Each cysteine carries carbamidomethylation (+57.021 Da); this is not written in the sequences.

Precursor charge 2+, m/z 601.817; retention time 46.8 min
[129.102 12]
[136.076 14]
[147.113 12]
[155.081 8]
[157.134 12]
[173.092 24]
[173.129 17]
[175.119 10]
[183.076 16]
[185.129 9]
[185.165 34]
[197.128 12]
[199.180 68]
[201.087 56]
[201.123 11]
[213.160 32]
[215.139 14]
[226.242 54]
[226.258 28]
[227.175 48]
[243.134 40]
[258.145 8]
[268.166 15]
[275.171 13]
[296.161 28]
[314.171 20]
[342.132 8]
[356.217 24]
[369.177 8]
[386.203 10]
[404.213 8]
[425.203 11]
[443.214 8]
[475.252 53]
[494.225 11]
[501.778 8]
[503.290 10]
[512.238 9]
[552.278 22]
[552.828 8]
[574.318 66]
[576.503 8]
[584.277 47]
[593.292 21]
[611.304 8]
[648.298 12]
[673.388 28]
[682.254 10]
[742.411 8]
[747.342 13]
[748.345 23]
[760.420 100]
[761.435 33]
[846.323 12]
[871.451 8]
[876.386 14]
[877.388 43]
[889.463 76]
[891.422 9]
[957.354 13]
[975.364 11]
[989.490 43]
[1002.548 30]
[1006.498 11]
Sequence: EALESVVAEQK
Estimated confidence: 99%
Mods: none; Molecular formula: C51H87N13O20; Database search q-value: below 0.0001; Measured neutral mass: 1201.619 Da; Order taken from the database: E1-A2
Matched peaks:
[129.102 12] [y(1)-H2O]
[136.076 14] [?]
[147.113 12] [y(1)]
[155.081 8] [?]
[157.134 12] [int AL-CO]
[173.092 24] [a(2)]
[173.129 17] [?]
[175.119 10] [?]
[183.076 16] [b(2)-H2O]
[185.129 9] [int AL]
[185.165 34] [?]
[197.128 12] [?]
[199.180 68] [?]
[201.087 56] [b(2)]
[201.123 11] [?]
[213.160 32] [?]
[215.139 14] [int LE-CO]
[226.242 54] [?]
[226.258 28] [?]
[227.175 48] [?]
[243.134 40] [int LE]
[258.145 8] [y(2)-NH3]
[268.166 15] [?]
[275.171 13] [y(2)]
[296.161 28] [b(3)-H2O]
[314.171 20] [b(3)]
[342.132 8] [?]
[356.217 24] [?]
[369.177 8] [?]
[386.203 10] [y(3)-H2O]
[404.213 8] [y(3)]
[425.203 11] [b(4)-H2O]
[443.214 8] [b(4)]
[475.252 53] [y(4)]
[494.225 11] [?]
[501.778 8] [y(9) 2+]
[503.290 10] [?]
[512.238 9] [b(5)-H2O]
[552.278 22] [?]
[552.828 8] [?]
[574.318 66] [y(5)]
[576.503 8] [?]
[584.277 47] [?]
[593.292 21] [?]
[611.304 8] [b(6)-H2O]
[648.298 12] [?]
[673.388 28] [y(6)]
[682.254 10] [?]
[742.411 8] [y(7)-H2O]
[747.342 13] [?]
[748.345 23] [?]
[760.420 100] [y(7)]
[761.435 33] [?]
[846.323 12] [?]
[871.451 8] [y(8)-H2O]
[876.386 14] [?]
[877.388 43] [?]
[889.463 76] [y(8)]
[891.422 9] [?]
[957.354 13] [?]
[975.364 11] [?]
[989.490 43] [?]
[1002.548 30] [y(9)]
[1006.498 11] [?]

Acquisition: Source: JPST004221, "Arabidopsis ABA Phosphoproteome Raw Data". Species sampled: Arabidopsis thaliana. Phosphopeptides enriched by HAMMOC (hydroxy acid-modified metal oxide chromatography); label-free quantification by data-dependent acquisition on a Q Exactive. Sample details: strain: Col-0; genotype: wild type; material: root; treatment: abscisic acid (ABA); dose: 50 µM; time: 0 min; extract: phosphopeptide enrichment (HAMMOC). The peptides come from proteins digested with trypsin. Spectra were acquired by HCD fragmentation; the instrument was Q Exactive.